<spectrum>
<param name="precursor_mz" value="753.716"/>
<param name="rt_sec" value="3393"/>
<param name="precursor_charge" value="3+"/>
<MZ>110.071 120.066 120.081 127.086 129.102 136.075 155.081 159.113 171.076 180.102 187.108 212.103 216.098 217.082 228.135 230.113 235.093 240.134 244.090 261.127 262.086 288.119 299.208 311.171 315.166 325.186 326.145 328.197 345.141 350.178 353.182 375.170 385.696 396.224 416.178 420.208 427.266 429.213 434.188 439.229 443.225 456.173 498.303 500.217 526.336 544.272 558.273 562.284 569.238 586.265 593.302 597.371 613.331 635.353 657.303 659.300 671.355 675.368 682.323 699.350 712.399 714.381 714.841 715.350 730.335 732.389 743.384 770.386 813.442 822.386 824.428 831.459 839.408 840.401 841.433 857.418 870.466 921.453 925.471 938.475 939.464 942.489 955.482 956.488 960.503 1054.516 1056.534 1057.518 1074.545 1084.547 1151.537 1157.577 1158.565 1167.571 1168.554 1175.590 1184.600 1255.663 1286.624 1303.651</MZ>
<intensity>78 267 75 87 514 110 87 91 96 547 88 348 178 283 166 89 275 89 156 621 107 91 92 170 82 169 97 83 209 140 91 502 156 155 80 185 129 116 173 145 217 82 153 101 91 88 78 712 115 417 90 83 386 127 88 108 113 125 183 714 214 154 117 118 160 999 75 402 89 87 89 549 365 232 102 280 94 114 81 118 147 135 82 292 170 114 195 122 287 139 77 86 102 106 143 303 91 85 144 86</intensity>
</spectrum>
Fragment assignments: 120.066: y1, 235.093: y2, 434.188: y4, 562.284: y5, 675.368: y6, 732.389: y7, 831.459: y8, 960.503: y9, 1074.545: y10, 1175.590: y11, 1303.651: y12, 261.127: b2, 375.170: b3, 586.265: b5, 699.350: b6, 770.386: b7, 857.418: b8, 956.488: b9, 1084.547: b10, 217.082: y2-H2O, 288.119: y3-H2O, 416.178: y4-H2O, 544.272: y5-H2O, 714.381: y7-H2O, 813.442: y8-H2O, 942.489: y9-H2O, 1056.534: y10-H2O, 1057.518: y10-NH3, 1157.577: y11-H2O, 1158.565: y11-NH3, 1286.624: y12-NH3, 311.171: b3-CH4SO, 569.238: b5-NH3, 635.353: b6-CH4SO, 682.323: b6-NH3, 839.408: b8-H2O, 840.401: b8-NH3, 938.475: b9-H2O, 939.464: b9-NH3, 558.273: a5, 671.355: a6, 159.113: internal-SV-CO, 187.108: internal-SV, 212.103: internal-NP, 216.098: internal-TN, 228.135: internal-NI, 230.113: internal-QT, 262.086: internal-M(+15.99)N, 299.208: internal-GLK, 315.166: internal-SVQ, 325.186: internal-PNI, 326.145: internal-NPN, 328.197: internal-KQA, 345.141: internal-TNE, 396.224: internal-PNIA, 427.266: internal-GLKQ, 439.229: internal-NPNI, 443.225: internal-VQTN
Potential peptides:
  LM(+15.99)NPNIASVQTNEVGLKQADT (prob. 0.99)
PTMs: oxidation on M2 | Calculated mass: 2258.1213 Da | Intensity explained: 70% | Bonds covered: 17 of 20 | From protein: Carbamoyl-phosphate synthase [ammonia], mitochondrial (CPS1, P31327) | Location: 461-481 | Neutral mass: 2258.126 Da | Residues the ladder does not order: L1-M2, P4-N5, Q18-A19

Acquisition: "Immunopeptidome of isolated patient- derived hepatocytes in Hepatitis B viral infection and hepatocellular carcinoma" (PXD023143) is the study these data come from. The sample analysed here came from Homo sapiens. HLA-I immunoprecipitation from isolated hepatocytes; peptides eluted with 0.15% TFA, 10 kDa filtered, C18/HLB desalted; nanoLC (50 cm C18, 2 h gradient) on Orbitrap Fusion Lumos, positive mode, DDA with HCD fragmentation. Sample details: extract: HLA-I bound peptides (immunoprecipitation). Enzyme field: none; sample not digested. The fragmentation method was HCD, and the measurements were made on Orbitrap Fusion Lumos.